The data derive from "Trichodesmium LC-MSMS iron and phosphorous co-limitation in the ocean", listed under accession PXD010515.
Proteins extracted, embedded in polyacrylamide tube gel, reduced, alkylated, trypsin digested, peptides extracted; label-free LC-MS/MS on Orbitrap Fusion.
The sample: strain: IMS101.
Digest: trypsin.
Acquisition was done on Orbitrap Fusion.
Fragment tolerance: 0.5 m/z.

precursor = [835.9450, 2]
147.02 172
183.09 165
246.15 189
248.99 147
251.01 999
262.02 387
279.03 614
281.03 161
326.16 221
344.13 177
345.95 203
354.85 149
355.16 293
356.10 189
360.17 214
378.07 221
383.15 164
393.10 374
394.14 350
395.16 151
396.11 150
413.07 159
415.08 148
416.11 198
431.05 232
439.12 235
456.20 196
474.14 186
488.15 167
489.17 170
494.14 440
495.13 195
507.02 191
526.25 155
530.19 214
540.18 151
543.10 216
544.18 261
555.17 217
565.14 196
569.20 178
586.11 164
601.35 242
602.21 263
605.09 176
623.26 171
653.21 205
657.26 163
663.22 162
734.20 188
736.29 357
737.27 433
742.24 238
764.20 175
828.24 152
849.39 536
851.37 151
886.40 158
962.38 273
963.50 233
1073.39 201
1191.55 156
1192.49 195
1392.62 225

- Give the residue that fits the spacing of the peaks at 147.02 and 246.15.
  Taking the difference yields 99.13, in agreement with valine (V), residue mass 99.07.

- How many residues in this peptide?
  Residue count: 14.

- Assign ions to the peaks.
  y1 +K 147.02, y2 +V 246.15, y3 +F 393.10, y4 +T 494.14, y5 +E 623.26, y6 +I 736.29, y7 +L 849.39, y8 +I 962.38, y10 +TQ 1191.55, y12 +NS 1392.62, b2 +MF 279.03, a2 251.01, y4 isotope 495.13

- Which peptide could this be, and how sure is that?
    MFNSTQILIETFVK | almost certain

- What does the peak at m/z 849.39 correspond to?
  Identity of m/z 849.39: y7 - the last 7 residues (LIETFVK), charge 1+.